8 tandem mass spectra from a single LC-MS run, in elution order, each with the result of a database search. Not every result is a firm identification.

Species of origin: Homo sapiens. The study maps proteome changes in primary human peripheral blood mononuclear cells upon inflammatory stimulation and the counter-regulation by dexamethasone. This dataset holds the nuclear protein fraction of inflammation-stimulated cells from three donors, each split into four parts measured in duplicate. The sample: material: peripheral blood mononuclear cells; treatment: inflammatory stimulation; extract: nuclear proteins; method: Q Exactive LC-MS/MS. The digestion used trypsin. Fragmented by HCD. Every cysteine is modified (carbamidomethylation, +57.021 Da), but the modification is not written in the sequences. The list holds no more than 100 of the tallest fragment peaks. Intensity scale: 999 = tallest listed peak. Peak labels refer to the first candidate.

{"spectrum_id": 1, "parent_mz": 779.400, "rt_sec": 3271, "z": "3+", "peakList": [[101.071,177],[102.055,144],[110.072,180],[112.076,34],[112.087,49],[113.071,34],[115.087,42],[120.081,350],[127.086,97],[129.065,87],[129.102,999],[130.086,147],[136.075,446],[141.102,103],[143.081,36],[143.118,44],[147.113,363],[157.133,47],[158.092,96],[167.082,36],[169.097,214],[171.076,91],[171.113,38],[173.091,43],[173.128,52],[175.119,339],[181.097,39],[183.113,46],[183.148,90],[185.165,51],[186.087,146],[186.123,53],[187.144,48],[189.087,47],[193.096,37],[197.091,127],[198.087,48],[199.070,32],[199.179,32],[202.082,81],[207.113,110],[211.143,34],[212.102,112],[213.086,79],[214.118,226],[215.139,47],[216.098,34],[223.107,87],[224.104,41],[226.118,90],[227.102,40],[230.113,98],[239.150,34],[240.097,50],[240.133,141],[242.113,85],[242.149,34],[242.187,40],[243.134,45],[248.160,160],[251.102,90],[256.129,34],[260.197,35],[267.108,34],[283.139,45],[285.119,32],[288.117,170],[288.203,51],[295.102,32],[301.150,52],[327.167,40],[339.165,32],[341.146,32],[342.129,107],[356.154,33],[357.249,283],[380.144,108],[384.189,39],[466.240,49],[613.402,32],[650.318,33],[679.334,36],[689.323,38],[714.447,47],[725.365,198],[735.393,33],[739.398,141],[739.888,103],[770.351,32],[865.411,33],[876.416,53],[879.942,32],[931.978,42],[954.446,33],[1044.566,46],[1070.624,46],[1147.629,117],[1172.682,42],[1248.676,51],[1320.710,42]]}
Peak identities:
y1 +K: 147.113
y2 +L: 260.197
y3 +P: 357.249
y5 +QK: 613.402
y6 +T: 714.447
y10: 1147.629
y11 +T: 1248.676
y17²⁺: 931.978
b2 +VN: 214.118
b3 +S: 301.150
y1-H2O: 129.102
y1-NH3: 130.086
y2-H2O: 242.187
b2-NH3: 197.091
b3-H2O: 283.139
b4-H2O: 384.189
a2: 186.123
immonium Q: 101.071
immonium E: 102.055
immonium F: 120.081
Peptide call: VNSTANAETQATSAFQTQKPLK via the M+1 peak
ID confidence: 0.85
Other contenders: n/a

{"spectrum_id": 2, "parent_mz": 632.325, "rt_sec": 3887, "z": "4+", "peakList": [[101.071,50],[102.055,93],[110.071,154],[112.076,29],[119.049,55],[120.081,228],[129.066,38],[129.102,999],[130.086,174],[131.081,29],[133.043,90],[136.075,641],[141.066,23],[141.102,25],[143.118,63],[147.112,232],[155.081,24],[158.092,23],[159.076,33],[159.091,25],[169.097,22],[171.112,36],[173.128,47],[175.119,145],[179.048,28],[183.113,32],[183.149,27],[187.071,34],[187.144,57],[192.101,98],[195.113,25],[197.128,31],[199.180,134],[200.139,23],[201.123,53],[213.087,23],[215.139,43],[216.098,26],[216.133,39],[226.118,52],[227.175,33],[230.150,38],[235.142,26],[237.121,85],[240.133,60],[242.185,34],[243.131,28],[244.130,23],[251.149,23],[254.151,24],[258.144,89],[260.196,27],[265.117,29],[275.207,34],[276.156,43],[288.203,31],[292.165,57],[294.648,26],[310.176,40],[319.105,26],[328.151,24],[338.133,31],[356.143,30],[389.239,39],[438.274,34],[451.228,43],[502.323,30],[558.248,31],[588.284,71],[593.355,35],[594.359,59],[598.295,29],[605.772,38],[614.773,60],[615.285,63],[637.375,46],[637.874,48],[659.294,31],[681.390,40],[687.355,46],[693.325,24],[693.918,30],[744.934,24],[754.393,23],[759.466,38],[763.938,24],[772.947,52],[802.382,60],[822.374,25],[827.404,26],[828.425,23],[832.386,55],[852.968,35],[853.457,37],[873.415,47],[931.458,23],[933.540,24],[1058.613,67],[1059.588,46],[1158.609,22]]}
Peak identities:
y1 +K: 147.112
y2 +E: 276.156
y3 +L: 389.239
y4 +L: 502.323
y6 +KE: 759.466
y9 +GEL: 1058.613
y11²⁺ +SK: 637.375
y12²⁺ +L: 693.918
y14²⁺ +GT: 772.947
y15²⁺ +C: 852.968
b2 +YT: 265.117
b6: 693.325
b7 +E: 822.374
y1-H2O: 129.102
y1-NH3: 130.086
y2-H2O: 258.144
y14-H2O²⁺: 763.938
a2: 237.121
immonium Q: 101.071
immonium E: 102.055
immonium C(cam): 133.043
immonium Y: 136.075
y11²⁺ iso1: 637.874
Peptide call: YTKQDGECGTLSKGELKELLEK
ID confidence: 0.99
Other contenders: n/a

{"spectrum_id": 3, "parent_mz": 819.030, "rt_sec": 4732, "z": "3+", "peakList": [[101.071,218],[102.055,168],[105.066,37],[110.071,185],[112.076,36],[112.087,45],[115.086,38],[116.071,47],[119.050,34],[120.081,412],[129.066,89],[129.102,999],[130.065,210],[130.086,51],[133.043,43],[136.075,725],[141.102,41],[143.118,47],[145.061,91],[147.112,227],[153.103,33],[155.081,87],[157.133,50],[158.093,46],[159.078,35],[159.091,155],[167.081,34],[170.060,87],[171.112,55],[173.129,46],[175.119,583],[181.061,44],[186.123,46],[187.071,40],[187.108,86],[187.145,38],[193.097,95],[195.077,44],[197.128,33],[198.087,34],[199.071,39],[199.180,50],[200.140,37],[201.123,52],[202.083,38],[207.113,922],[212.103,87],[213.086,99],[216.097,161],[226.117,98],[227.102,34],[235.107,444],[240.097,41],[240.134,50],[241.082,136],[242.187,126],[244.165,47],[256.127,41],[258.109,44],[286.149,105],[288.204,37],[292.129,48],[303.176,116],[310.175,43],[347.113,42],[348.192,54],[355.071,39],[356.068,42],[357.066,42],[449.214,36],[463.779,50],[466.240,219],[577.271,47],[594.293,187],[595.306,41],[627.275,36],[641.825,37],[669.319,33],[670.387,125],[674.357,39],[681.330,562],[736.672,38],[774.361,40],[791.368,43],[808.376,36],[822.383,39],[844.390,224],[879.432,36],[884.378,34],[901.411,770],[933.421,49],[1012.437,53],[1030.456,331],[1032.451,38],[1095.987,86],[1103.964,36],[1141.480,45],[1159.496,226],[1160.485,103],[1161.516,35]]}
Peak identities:
y1 +R: 175.119
y2 +Q: 303.176
y3 +Y: 466.240
y4 +Q: 594.293
y5 +S: 681.330
y6 +Y: 844.390
y7 +G: 901.411
y8 +E: 1030.456
y9 +E: 1159.496
b2 +SF: 235.107
b3 +I: 348.192
y1-NH3: 158.093
y2-NH3: 286.149
y3-NH3: 449.214
y4-NH3: 577.271
y7-NH3: 884.378
y8-H2O: 1012.437
y9-H2O: 1141.480
a2: 207.113
int(SG): 145.061
int(EG): 187.071
int(SQ-H2O): 198.087
int(NS): 202.083
int(SQ): 216.097
int(QE-H2O): 240.097
int(IK): 242.187
int(QE): 258.109
int(QY): 292.129
immonium Q: 101.071
immonium E: 102.055
immonium R-NH3: 112.087
immonium F: 120.081
immonium C(cam): 133.043
immonium Y: 136.075
immonium W: 159.091
Peptide call: SFIKWCNSGSQEEGYSQYQR via the M+1 peak
ID confidence: 0.65
Other contenders: SFIKWCN[Deamidated]SGSQEEGYSQYQR 0.15; SFIKWCNSGSQ[Deamidated]EEGYSQYQR 0.10

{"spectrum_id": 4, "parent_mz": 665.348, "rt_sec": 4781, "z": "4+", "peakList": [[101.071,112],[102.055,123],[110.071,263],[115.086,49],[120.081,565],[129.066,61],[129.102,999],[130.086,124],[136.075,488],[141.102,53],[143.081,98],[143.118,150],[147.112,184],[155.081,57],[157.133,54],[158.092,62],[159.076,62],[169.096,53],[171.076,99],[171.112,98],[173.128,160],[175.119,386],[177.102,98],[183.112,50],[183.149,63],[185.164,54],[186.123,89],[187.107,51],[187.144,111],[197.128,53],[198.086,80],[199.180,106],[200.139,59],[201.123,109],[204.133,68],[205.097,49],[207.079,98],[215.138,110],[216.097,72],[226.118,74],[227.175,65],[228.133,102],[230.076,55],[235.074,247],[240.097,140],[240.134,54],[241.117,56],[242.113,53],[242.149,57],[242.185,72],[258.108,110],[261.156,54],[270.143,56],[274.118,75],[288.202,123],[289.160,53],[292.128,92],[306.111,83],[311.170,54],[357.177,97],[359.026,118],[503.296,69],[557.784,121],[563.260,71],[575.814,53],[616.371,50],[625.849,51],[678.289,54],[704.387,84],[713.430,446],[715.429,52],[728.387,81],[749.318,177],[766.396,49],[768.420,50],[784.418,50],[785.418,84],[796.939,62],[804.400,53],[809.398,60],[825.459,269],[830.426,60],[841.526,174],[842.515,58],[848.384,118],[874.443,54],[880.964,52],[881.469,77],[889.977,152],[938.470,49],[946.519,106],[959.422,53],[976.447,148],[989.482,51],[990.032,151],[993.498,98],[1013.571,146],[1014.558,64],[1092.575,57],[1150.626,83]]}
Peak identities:
y1 +R: 175.119
y2 +N: 289.160
y4 +TI: 503.296
y5 +L: 616.371
y6 +P: 713.430
y7 +K: 841.526
y9 +GD: 1013.571
y10 +H: 1150.626
y10²⁺: 575.814
y13²⁺ +GSL: 704.387
y15²⁺ +GK: 796.939
y16²⁺ +G: 825.459
y17²⁺ +E: 889.977
y18²⁺ +L: 946.519
y19²⁺ +S: 990.032
y21³⁺ +GF: 728.387
b2 +M[Oxidation]S: 235.074
b3 +A: 306.111
y1-NH3: 158.092
y17-H2O²⁺: 880.964
y17-NH3²⁺: 881.469
b2-CH4SO: 171.076
b3-CH4SO: 242.113
b8-H2O: 749.318
a2: 207.079
int(SAG-H2O): 198.086
int(SAG): 216.097
int(GLG): 228.133
int(AGL): 242.149
int(GFS-H2O): 274.118
int(GFS): 292.128
int(LEGG): 357.177
immonium E: 102.055
immonium H: 110.071
immonium F: 120.081
Peptide call: M[Oxidation]SAGLGFSLEGGKGSLHGDKPLTINR
ID confidence: 0.99
Other contenders: n/a

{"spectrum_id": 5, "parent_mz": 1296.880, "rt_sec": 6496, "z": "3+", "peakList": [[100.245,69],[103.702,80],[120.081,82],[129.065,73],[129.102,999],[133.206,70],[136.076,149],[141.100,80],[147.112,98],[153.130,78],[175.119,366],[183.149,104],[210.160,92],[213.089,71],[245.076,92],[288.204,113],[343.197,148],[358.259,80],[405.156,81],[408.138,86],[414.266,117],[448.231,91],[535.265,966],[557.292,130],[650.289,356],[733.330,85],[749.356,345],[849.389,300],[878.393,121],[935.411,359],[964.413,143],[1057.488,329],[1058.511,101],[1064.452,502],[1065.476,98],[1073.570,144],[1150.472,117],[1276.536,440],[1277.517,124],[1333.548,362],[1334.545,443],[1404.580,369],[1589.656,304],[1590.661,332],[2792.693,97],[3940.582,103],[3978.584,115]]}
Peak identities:
y1 +R: 175.119
y2 +L: 288.204
y3 +C: 448.231
y4 +S: 535.265
y5 +D: 650.289
y6 +V: 749.356
y7 +E: 878.393
y8 +G: 935.411
y9 +E: 1064.452
y11 +PD: 1276.536
y12 +G: 1333.548
y13 +A: 1404.580
y15 +GQ[Deamidated]: 1590.661
y24²⁺: 1277.517
b3 +KVD: 343.197
b5 +VD: 557.292
b7 +EY: 849.389
b8 +D: 964.413
b2-H2O: 210.160
b12-NH3²⁺: 733.330
int(AG): 129.065
int(DE): 245.076
int(DEY): 408.138
immonium F: 120.081
immonium Y: 136.076
y12 iso1: 1334.545
Peptide call: KVDVDEYDENKFVDEEDGGDGQ[Deamidated]AGPDEGEVDSCLR
ID confidence: 0.40
Other contenders: KVDVDEYDEN[Deamidated]KFVDEEDGGDGQAGPDEGEVDSCLR 0.30; KVDVDEYDENKFVDEEDGGDGQAGPDEGEVDSCLR via the M+1 peak 0.30

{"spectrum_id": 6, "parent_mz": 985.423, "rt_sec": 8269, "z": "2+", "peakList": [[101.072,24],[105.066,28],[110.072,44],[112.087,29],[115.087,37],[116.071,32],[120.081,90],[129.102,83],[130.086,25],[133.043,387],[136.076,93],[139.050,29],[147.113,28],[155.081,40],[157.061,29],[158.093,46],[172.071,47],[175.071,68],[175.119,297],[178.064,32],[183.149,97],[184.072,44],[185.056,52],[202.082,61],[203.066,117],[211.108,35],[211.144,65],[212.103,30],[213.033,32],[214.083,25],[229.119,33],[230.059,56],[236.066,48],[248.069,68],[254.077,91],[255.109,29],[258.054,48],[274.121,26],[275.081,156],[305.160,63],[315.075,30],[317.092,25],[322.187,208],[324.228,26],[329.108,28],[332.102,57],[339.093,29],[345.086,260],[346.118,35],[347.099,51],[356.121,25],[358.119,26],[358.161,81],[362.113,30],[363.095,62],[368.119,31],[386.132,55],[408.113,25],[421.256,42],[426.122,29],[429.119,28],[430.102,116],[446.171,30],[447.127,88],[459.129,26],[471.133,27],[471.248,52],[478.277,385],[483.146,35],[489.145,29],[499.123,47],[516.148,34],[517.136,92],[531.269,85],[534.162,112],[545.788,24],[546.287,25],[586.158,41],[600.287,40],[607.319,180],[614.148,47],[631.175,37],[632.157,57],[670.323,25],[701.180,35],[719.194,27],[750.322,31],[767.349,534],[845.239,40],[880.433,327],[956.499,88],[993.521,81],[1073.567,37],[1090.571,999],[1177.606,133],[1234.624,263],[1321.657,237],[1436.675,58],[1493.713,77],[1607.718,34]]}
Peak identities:
y1 +R: 175.119
y2 +F: 322.187
y3 +V: 421.256
y4 +G: 478.277
y5 +E: 607.319
y6 +C: 767.349
y7 +L: 880.433
y8 +L: 993.521
y9 +P: 1090.571
y9²⁺: 545.788
y10 +S: 1177.606
y11 +G: 1234.624
y12 +S: 1321.657
y13 +D: 1436.675
y14 +G: 1493.713
b2 +DS: 203.066
b3 +C: 363.095
b5 +NG: 534.162
y1-NH3: 158.093
y2-NH3: 305.160
y6-NH3: 750.322
b2-H2O: 185.056
b3-H2O: 345.086
b4-H2O: 459.129
b5-H2O: 516.148
b5-NH3: 517.136
b6-H2O: 631.175
b6-NH3: 632.157
b7-NH3: 719.194
a2: 175.071
int(NG): 172.071
int(PL-CO): 183.149
int(PL): 211.144
int(SC-H2O): 230.059
int(SC): 248.069
int(LC): 274.121
int(CN): 275.081
int(PLL): 324.228
int(CNG): 332.102
int(CEG): 347.099
int(SCN): 362.113
int(CEGV): 446.171
int(CNGD): 447.127
int(PLLCEG): 670.323
immonium R-NH3: 112.087
immonium F: 120.081
immonium C(cam): 133.043
y9²⁺ iso1: 546.287
Peptide call: DSCNGDSGSPLLCEGVFR
ID confidence: 0.99
Other contenders: n/a

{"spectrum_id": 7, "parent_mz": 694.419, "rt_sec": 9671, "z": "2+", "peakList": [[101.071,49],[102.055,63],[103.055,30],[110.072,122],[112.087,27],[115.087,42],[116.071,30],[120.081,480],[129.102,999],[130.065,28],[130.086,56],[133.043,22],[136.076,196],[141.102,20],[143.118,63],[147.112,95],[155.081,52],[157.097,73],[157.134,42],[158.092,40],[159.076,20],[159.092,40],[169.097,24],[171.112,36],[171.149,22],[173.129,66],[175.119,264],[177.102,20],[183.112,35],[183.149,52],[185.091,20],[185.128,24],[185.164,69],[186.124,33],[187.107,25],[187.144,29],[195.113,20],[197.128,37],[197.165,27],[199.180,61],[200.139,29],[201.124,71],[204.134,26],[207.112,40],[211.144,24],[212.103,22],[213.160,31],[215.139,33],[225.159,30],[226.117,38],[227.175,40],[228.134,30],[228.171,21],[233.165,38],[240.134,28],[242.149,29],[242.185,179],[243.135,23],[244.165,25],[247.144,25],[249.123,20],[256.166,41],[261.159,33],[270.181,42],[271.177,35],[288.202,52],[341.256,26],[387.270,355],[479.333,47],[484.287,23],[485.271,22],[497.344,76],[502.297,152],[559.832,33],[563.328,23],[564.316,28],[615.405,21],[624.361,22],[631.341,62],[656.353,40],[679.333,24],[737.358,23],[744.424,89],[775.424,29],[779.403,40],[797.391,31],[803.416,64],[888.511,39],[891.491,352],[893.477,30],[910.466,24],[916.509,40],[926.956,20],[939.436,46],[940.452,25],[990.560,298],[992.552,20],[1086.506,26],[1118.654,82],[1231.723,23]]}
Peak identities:
y1 +R: 175.119
y2 +I: 288.202
y3 +V: 387.270
y4 +N[Deamidated]: 502.297
y5 +E: 631.341
y6 +L: 744.424
y7 +F: 891.491
y8 +V: 990.560
y9 +K: 1118.654
y9²⁺: 559.832
b2 +GV: 157.097
b3 +L: 270.181
b5 +KV: 497.344
y1-NH3: 158.092
y2-NH3: 271.177
y4-H2O: 484.287
y4-NH3: 485.271
b5-H2O: 479.333
a2: 129.102
a3: 242.185
int(VL-CO): 185.164
int(VL): 213.160
int(LE-CO): 215.139
int(KV): 228.171
int(FL-CO): 233.165
int(LE): 243.135
int(VF): 247.144
int(FL): 261.159
int(VLK): 341.256
immonium E: 102.055
immonium R-NH3: 112.087
immonium F: 120.081
Peptide call: GVLKVFLEN[Deamidated]VIR
ID confidence: 0.99
Other contenders: n/a

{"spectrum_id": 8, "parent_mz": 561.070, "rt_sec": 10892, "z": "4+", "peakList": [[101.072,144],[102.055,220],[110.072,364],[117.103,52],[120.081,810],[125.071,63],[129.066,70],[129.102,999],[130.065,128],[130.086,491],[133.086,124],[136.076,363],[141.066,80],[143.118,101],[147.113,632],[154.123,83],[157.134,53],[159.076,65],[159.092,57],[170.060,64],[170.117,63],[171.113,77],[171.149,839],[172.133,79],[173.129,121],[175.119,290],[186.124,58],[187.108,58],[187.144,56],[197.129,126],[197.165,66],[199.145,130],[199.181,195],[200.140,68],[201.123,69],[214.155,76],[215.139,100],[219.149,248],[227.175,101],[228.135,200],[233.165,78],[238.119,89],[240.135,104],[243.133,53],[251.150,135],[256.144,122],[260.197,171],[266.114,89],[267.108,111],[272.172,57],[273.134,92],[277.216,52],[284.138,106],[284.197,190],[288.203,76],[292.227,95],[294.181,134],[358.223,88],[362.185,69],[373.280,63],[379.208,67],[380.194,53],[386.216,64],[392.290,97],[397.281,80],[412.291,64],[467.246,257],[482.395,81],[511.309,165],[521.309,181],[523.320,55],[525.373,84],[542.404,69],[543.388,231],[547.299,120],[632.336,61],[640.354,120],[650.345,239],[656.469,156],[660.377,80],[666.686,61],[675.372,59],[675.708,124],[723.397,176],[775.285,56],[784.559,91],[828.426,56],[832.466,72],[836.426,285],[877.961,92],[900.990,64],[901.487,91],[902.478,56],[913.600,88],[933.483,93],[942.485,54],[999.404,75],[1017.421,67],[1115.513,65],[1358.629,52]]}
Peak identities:
y1 +K: 147.113
y2 +I: 260.197
y3 +L: 373.280
y3²⁺: 187.144
y5 +GI: 543.388
y6 +L: 656.469
y7 +K: 784.559
y8 +E: 913.600
y14²⁺: 832.466
y15²⁺ +H: 900.990
b2 +VV: 199.145
b15²⁺: 877.961
y1-H2O: 129.102
y1-NH3: 130.086
a2: 171.149
int(LGI): 284.197
int(LHE-H2O): 362.185
int(QLH): 379.208
int(LHE): 380.194
int(LGIL): 397.281
int(KLGI): 412.291
immonium Q: 101.072
immonium E: 102.055
immonium H: 110.072
immonium Y: 136.076
y15²⁺ iso1: 901.487
Peptide call: VVQLHEYSEELEKLGILIK via the M+1 peak
ID confidence: 0.90
Other contenders: n/a